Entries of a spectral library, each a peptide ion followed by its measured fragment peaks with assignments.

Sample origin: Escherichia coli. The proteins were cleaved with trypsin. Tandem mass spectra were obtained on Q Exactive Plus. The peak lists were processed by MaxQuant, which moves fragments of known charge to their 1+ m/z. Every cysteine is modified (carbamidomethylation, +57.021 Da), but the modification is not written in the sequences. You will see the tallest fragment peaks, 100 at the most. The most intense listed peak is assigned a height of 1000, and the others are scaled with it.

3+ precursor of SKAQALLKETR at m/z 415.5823
1. 115.087, int 11
2. 129.102, int 1000
3. 130.087, int 133
4. 141.066, int 45
5. 147.113, int 111
6. 159.076, int 60
7. 171.113, int 22
8. 175.119, int 47 <y1>
9. 183.077, int 40
10. 187.072, int 45
11. 199.107, int 39 <b2-17>
12. 200.103, int 123
13. 216.134, int 68 <b2>
14. 242.186, int 35
15. 243.638, int 12 <b5^2+>
16. 244.093, int 40
17. 248.160, int 11
18. 258.643, int 18 <y4-17^2+>
19. 261.972, int 25
20. 267.156, int 21 <y4^2+>
21. 271.140, int 104 <AQA internal>
22. 276.166, int 116 <y2>
23. 297.155, int 52
24. 315.166, int 23
25. 323.219, int 57
26. 323.698, int 26 <y5^2+>
27. 341.752, int 25
28. 343.161, int 11
29. 344.976, int 87
30. 376.255, int 30
31. 376.737, int 33
32. 380.734, int 68
33. 384.223, int 45 <AQAL internal>
34. 403.902, int 14
35. 405.209, int 123 <y3>
36. 407.246, int 73 <y7-17^2+>
37. 470.782, int 43 <y8-18^2+>
38. 489.339, int 116
39. 497.786, int 25
40. 523.768, int 10
41. 533.305, int 237 <y4>
42. 558.278, int 62
43. 599.352, int 41 <b6>
44. 645.428, int 114
45. 646.388, int 195 <y5>
46. 710.493, int 60
47. 759.474, int 54 <y6>
48. 760.462, int 72
49. 802.450, int 25
50. 830.070, int 472
51. 830.509, int 194 <y7>
52. 917.478, int 55
53. 941.546, int 102 <y8-17>
54. 958.571, int 66 <y8>
55. 971.445, int 149
56. 971.458, int 47
57. 999.453, int 320
58. 1011.581, int 15
59. 1029.607, int 922 <y9>
60. 1070.526, int 924
61. 1098.522, int 318
62. 1116.534, int 175
63. 1140.674, int 98 <y10-17>
64. 1157.702, int 159 <y10>
65. 1226.711, int 86
66. 1243.745, int 143
Est. probability: 99%

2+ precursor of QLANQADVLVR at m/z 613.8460
1. 101.071, int 41 <a1>
2. 103.022, int 18
3. 104.392, int 18
4. 110.071, int 55
5. 127.021, int 17
6. 129.066, int 35
7. 129.102, int 98
8. 136.076, int 19
9. 152.056, int 57
10. 158.556, int 41
11. 160.043, int 86
12. 171.112, int 22
13. 175.119, int 169 <y1>
14. 176.329, int 18
15. 178.053, int 425
16. 185.165, int 51 <VL-28 internal>
17. 186.088, int 22 <AN internal>
18. 192.876, int 17
19. 196.144, int 60
20. 197.128, int 107
21. 210.025, int 492
22. 213.159, int 75 <VL internal>
23. 214.155, int 200 <a2>
24. 216.717, int 23
25. 224.139, int 34 <b2-18>
26. 225.145, int 20
27. 242.149, int 59 <b2>
28. 246.155, int 27
29. 251.052, int 38
30. 271.959, int 19
31. 274.189, int 20 <y2>
32. 302.793, int 19
33. 312.050, int 20
34. 357.071, int 34
35. 387.272, int 33 <y3>
36. 400.051, int 29
37. 410.203, int 50 <b4-17>
38. 486.339, int 100 <y4>
39. 498.860, int 19
40. 533.499, int 22
41. 538.263, int 104 <b5-17>
42. 569.710, int 23
43. 587.342, int 21
44. 601.364, int 129 <y5>
45. 634.252, int 42
46. 672.402, int 295 <y6>
47. 705.022, int 21
48. 783.435, int 33 <y7-17>
49. 800.459, int 106 <y7>
50. 914.498, int 492 <y8>
51. 939.570, int 21
52. 985.546, int 438 <y9>
53. 986.538, int 92
54. 1056.334, int 28
55. 1181.432, int 110
56. 1208.676, int 1000
Est. probability: 99%